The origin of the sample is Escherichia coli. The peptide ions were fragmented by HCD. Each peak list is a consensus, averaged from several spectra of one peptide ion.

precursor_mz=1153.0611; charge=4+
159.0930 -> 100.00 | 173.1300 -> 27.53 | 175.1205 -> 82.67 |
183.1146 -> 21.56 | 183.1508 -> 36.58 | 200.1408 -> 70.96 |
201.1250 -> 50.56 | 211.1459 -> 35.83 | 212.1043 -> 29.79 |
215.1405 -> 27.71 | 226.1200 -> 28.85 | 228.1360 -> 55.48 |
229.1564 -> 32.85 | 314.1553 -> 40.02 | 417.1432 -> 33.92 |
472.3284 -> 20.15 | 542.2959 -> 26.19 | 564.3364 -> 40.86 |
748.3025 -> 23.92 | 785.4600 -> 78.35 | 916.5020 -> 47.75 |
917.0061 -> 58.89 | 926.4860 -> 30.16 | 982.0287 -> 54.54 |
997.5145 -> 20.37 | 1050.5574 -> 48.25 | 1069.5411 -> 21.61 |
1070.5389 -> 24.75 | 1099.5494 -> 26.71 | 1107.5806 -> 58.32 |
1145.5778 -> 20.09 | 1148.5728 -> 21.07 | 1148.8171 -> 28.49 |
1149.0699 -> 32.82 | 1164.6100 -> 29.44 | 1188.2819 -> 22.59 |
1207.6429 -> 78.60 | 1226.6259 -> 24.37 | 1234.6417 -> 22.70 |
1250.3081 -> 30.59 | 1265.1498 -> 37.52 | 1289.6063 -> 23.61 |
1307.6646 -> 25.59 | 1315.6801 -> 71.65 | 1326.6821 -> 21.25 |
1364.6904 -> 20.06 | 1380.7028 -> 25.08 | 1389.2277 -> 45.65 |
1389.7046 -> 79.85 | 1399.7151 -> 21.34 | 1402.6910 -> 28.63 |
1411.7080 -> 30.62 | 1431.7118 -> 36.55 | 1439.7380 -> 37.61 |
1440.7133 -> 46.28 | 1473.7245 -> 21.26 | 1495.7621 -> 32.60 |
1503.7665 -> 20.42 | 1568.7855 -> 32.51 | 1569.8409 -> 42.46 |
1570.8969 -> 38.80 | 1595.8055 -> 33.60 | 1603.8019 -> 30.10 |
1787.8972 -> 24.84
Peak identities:
  175.12 y1
  472.33 y4
  564.34 y9++
  785.46 y13++
  916.50 y15++
  982.03 y16++
  1050.56 y17++
  1107.58 y18++
  1207.64 y20++
  1265.15 y21++
  1315.68 y22++
  1389.23 y23++
  926.49 y23+++
  1439.74 y24++
  1503.77 y25++
  1603.80 y27++
  1069.54 y27+++
  1145.58 y29+++
  1188.28 y30+++
  1226.63 y31+++
  1250.31 y32+++
  1364.69 y35+++
  201.13 b2
  748.30 b6
  1380.70 y23-NH3++
  183.11 b2-H2O
  314.16 b3-H2O
  173.13 a2
  1148.57 parent-H2O++++
  1148.82 parent-NH3++++
  200.14 internal LN-CO
  228.14 internal LN
  417.14 internal WDD
  159.09 Imm-W
  917.01 y15++ M+1
  1149.07 parent-NH3++++ M+1
Call: LSMWDDIADKN(deam)IAEQTFTDSLNHMFDSLLELRQEELIAR
Chance of being right: 0.95
Share of listed intensity explained: 63% | Organism: Escherichia coli